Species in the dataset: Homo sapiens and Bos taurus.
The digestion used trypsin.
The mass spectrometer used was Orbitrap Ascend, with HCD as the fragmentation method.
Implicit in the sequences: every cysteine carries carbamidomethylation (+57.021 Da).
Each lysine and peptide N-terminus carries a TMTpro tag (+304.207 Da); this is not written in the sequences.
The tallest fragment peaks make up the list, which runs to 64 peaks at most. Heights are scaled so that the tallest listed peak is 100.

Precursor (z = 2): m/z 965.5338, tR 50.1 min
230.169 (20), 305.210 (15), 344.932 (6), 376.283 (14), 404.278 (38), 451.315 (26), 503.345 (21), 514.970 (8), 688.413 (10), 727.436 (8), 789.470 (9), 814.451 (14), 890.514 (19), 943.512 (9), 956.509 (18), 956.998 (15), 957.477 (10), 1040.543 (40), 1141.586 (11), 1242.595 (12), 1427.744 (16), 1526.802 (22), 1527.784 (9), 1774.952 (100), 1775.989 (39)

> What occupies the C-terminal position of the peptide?
Lysine, i.e. K.

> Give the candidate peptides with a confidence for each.
VVGQTTPESFEK
ID confidence: very strong, 99%

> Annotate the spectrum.
305.210: tag ion, 376.283: a1, 404.278: b1, 451.315: y1, 503.345: b2, 688.413: b4, 727.436: y3, 789.470: b5, 814.451: y4, 890.514: b6, 943.512: y5, 956.509: precursor-H2O 2+, 1040.543: y6, 1141.586: y7, 1526.802: y11